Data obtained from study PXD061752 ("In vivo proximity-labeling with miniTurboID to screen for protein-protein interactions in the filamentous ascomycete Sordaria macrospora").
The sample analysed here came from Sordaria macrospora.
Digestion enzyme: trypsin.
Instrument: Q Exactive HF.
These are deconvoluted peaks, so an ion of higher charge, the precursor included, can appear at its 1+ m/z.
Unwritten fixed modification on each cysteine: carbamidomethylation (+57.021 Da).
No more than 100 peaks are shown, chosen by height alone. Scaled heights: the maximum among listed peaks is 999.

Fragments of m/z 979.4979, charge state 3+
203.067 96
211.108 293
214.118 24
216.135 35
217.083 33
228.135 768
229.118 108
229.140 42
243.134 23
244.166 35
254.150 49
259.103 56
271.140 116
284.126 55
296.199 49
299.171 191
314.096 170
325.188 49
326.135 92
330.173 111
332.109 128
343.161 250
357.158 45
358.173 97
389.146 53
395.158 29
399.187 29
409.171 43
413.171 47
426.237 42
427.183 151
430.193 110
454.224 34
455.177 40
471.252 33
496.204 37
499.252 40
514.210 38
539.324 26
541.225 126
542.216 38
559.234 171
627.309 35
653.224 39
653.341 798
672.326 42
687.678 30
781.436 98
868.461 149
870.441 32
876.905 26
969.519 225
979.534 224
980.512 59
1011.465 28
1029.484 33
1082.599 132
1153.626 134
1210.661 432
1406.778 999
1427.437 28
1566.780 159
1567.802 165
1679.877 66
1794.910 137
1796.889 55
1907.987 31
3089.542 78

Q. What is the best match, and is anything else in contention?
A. NLDSELSGNVIDLCPVGALTSKPYAFR 99%

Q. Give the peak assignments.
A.
ion	m/z
int(DS)	203.067
b2-17	211.108
int(NV)	214.118
int(SK)	216.135
int(SE)	217.083
b2	228.135
int(LD)	229.118
b2 13C	229.140
int(EL)	243.134
int(PVG)	254.150
int(SGN)	259.103
int(GNV)	271.140
int(DSE-18)	314.096
int(PVGA)	325.188
b3-17	326.135
int(DSE)	332.109
b3	343.161
int(CPV)	357.158
int(SGNV)	358.173
int(DLC)	389.146
b4-17	413.171
b4	430.193
b5-18	541.225
b5-17	542.216
b5	559.234
y5	653.341
b6	672.326
y6	781.436
y7	868.461
y8	969.519
b10-18	1011.465
b10	1029.484
y9	1082.599
y10	1153.626
y11	1210.661
y13	1406.778
y14	1566.780
y15	1679.877
y16	1794.910
y17	1907.987

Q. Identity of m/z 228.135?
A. The peak at m/z 228.135 is b2: the first 2 residues (NL), charge 1+.

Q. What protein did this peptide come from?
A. NADH-ubiquinone oxidoreductase 78 kDa subunit, mitochondrial (SMACR_02450, A0A8S8ZSA0), residues 219 to 245.

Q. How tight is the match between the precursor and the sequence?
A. Taking 979.4989 as the calculated m/z, the error equals -1.1 ppm.

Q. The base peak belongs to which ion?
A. The peak at m/z 1406.778 is y13: the last 13 residues (PVGALTSKPYAFR), charge 1+.